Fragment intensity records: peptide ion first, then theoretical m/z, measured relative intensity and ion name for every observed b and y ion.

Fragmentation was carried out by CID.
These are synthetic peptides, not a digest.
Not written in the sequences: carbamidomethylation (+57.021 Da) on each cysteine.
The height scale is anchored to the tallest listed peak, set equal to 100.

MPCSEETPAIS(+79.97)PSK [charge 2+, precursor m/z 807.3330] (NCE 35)
[
    234.145 3 y2
    331.198 26 y3
    389.131 19 b3
    390.189 6 y7^2
    440.712 4 y8^2
    476.163 60 b4
    498.196 42 y4
    505.234 4 y9^2
    569.755 2 y10^2
    605.206 20 b5
    611.280 6 y5
    613.271 3 y11^2
    682.317 28 y6
    693.286 78 y12^2
    734.248 36 b6
    741.813 70 y13^2
    779.370 100 y7
    835.296 32 b7
    880.418 32 y8
    932.349 2 b8
    1003.386 7 b9
    1009.460 8 y9
    1116.470 27 b10
    1138.503 4 y10
    1225.535 22 y11
    1283.468 1 b11
    1385.565 5 y12
    1482.618 3 y13
]

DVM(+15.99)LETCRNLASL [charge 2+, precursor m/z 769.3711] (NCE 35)
[
    290.171 3 y3
    362.138 4 b3
    475.222 2 b4
    517.298 2 y5
    568.247 5 b9^2
    588.806 1 y10^2
    604.265 10 b5
    624.789 28 b10^2
    660.308 100 b11^2
    662.323 10 y11^2
    673.399 3 y6
    703.824 69 b12^2
    705.312 7 b6
    711.858 8 y12^2
    833.430 4 y7
    865.343 1 b7
    934.477 7 y8
    1021.444 4 b8
    1063.520 4 y9
    1135.487 3 b9
    1176.604 2 y10
    1248.571 16 b10
    1319.608 13 b11
]

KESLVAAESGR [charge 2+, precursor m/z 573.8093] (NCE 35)
[
    232.140 1 y2
    258.145 15 b2
    319.172 24 y3
    345.177 3 b3
    401.725 1 y8^2
    448.215 15 y4
    458.261 8 b4
    486.753 2 b10^2
    509.762 3 y10^2
    519.252 38 y5
    557.329 27 b5
    590.289 100 y6
    628.366 11 b6
    689.358 64 y7
    699.404 7 b7
    802.442 18 y8
    828.446 10 b8
    889.474 82 y9
    915.478 1 b9
    972.500 1 b10
    1018.516 64 y10
]

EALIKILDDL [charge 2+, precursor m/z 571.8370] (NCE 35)
[
    201.087 3 b2
    247.129 6 y2
    314.171 6 b3
    362.156 22 y3
    415.255 3 y7^2
    427.255 12 b4
    471.797 100 y8^2
    475.240 6 y4
    506.290 19 b9^2
    507.316 9 y9^2
    555.350 25 b5
    588.324 12 y5
    716.419 44 y6
    781.518 12 b7
    829.503 9 y7
    896.545 6 b8
    942.587 6 y8
]

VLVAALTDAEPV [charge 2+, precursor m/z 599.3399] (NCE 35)
[
    213.160 13 b2
    215.139 47 y2
    383.265 13 b4
    454.302 40 b5
    530.246 20 y5
    567.386 47 b6
    631.293 33 y6
    668.434 13 b7
    744.377 13 y7
    854.498 7 b9
    886.452 7 y9
    983.541 100 b10
]

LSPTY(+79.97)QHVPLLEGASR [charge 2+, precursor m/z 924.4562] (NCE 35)
[
    390.210 5 y4
    519.252 4 y5
    632.336 4 y6
    642.253 2 b5
    725.348 3 y12^2
    729.855 1 b12^2
    745.420 2 y7
    770.312 2 b6
    775.872 6 y13^2
    793.884 1 b14^2
    824.398 49 y14^2
    842.473 100 y8
    867.914 7 y15^2
    907.371 8 b7
    941.541 12 y9
    1006.439 47 b8
    1078.600 12 y10
    1206.659 8 y11
    1216.576 2 b10
    1329.660 3 b11
    1449.689 1 y12
    1458.703 4 b12
    1586.761 1 b14
]

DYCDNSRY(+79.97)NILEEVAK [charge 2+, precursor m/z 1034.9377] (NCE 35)
[
    317.218 6 y3
    439.128 3 b3
    446.261 17 y4
    554.155 2 b4
    575.304 15 y5
    577.684 2 b8^2
    634.706 12 b9^2
    657.826 2 y10^2
    668.198 5 b5
    688.388 20 y6
    691.248 26 b10^2
    701.342 4 y11^2
    747.790 12 b11^2
    755.230 4 b6
    758.364 42 y12^2
    801.472 6 y7
    812.311 11 b12^2
    815.877 9 y13^2
    876.832 13 b13^2
    895.893 9 y14^2
    911.331 5 b7
    915.515 6 y8
    926.366 8 b14^2
    961.885 4 b15^2
    977.424 100 y15^2
    1154.361 6 b8
    1158.544 5 y9
    1268.404 11 b9
    1314.645 3 y10
    1381.488 37 b10
    1401.677 3 y11
    1494.572 28 b11
    1515.720 1 y12
    1623.615 17 b12
    1752.657 12 b13
    1851.725 14 b14
    1922.763 8 b15
]

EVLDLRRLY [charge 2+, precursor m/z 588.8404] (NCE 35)
[
    182.081 7 y1
    229.118 8 b2
    295.165 5 y2
    304.187 2 y4^2
    342.202 3 b3
    360.729 100 y5^2
    418.243 4 y6^2
    441.761 21 b7^2
    451.266 17 y3
    457.229 13 b4
    474.785 9 y7^2
    498.303 25 b8^2
    524.319 48 y8^2
    570.313 14 b5
    720.452 7 y5
    726.414 2 b6
    835.478 1 y6
    882.516 4 b7
    995.600 7 b8
]

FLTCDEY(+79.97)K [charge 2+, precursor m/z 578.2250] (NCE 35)
[
    261.160 19 b2
    317.610 4 y4^2
    362.207 9 b3
    390.142 13 y2
    397.625 2 y5^2
    448.149 24 y6^2
    519.185 5 y3
    522.238 2 b4
    634.212 9 y4
    637.265 3 b5
    766.308 5 b6
    794.243 17 y5
    895.290 100 y6
    1008.374 6 y7
    1009.337 4 b7
]

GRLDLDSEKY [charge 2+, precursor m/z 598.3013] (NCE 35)
[
    182.081 5 y1
    214.130 2 b2
    310.176 12 y2
    327.214 6 b3
    335.680 1 b6^2
    379.196 4 b7^2
    435.198 2 y7^2
    439.219 5 y3
    442.241 23 b4
    443.717 4 b8^2
    507.764 27 b9^2
    526.251 27 y4
    555.325 8 b5
    569.791 8 y9^2
    641.278 3 y5
    670.352 49 b6
    754.362 9 y6
    757.384 13 b7
    869.389 13 y7
    886.427 100 b8
    982.473 3 y8
    1014.521 24 b9
]

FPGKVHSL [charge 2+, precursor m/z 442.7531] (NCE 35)
[
    219.134 9 y2
    245.128 8 b2
    320.692 7 y6^2
    333.690 5 b6^2
    356.193 3 y3
    369.219 100 y7^2
    377.206 21 b7^2
    430.245 3 b4
    455.261 3 y4
    529.313 2 b5
    583.356 2 y5
    640.378 32 y6
    666.372 14 b6
    737.430 10 y7
    753.404 1 b7
]

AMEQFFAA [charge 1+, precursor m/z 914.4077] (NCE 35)
[
    332.127 2 b3
    455.229 2 y4
    460.186 3 b4
    583.287 3 y5
    607.254 16 b5
    712.330 3 y6
    754.323 55 b6
    825.360 100 b7
    843.371 2 y7
]

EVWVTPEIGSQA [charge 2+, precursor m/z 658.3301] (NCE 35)
[
    218.114 3 y2
    229.118 4 b2
    362.167 6 y4
    415.198 9 b3
    475.251 6 y5
    514.266 25 b4
    604.294 3 y6
    615.314 100 b5
    701.346 79 y7
    712.366 3 b6
    802.394 33 y8
    841.409 8 b7
    901.463 4 y9
    954.493 16 b8
    1011.515 3 b9
    1087.542 10 y10
    1098.547 3 b10
]

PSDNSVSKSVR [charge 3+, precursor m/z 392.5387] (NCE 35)
[
    175.119 4 y1
    185.092 4 b2
    245.161 2 y4^2
    274.187 2 y2
    288.677 14 y5^2
    300.119 5 b3
    338.211 3 y6^2
    361.219 25 y3
    381.727 3 y7^2
    414.162 4 b4
    438.749 24 y8^2
    451.714 1 b9^2
    489.314 9 y4
    496.262 32 y9^2
    501.194 15 b5
    539.778 100 y10^2
    576.346 36 y5
    600.262 2 b6
    675.415 2 y6
    762.447 1 y7
]